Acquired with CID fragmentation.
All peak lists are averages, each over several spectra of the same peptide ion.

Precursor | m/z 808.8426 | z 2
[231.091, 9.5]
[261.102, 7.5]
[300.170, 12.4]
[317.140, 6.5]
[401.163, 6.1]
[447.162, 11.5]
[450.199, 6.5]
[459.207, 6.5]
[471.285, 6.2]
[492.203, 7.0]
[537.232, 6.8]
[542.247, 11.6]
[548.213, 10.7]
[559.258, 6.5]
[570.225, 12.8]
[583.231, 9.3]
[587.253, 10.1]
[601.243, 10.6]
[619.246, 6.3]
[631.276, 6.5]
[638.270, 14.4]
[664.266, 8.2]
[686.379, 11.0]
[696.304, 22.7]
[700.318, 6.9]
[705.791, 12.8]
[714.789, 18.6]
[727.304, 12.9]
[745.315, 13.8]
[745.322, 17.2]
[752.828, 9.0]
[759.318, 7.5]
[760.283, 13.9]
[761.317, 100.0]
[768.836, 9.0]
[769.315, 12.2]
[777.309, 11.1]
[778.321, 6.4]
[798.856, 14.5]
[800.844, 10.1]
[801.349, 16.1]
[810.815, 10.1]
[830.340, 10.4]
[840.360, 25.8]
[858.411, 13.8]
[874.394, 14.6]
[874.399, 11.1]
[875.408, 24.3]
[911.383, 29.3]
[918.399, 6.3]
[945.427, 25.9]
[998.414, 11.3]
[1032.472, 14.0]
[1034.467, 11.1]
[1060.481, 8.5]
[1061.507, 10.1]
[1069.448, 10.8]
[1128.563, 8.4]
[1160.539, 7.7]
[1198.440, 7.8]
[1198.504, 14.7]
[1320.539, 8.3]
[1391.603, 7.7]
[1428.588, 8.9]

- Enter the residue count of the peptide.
  Residue count: 16.

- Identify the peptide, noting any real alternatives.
  1. TSTEEASAAMTSMDGK (high, 99%)

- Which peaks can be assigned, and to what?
  401.163 b4-18; 447.162 int. STEE; 450.199 y4; 537.232 y5; 548.213 b5; 601.243 b6-18; 619.246 b6; 638.270 y6; 664.266 y13(2+); 705.791 y14-18(2+); 714.789 y14(2+); 759.318 b8-18; 769.315 y7; 777.309 b8; 778.321 b8 iso1; 830.340 b9-18; 840.360 y8; 911.383 y9; 998.414 y10; 1069.448 y11; 1198.504 y12; 1428.588 y14

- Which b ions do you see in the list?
  b5, b6 and b8.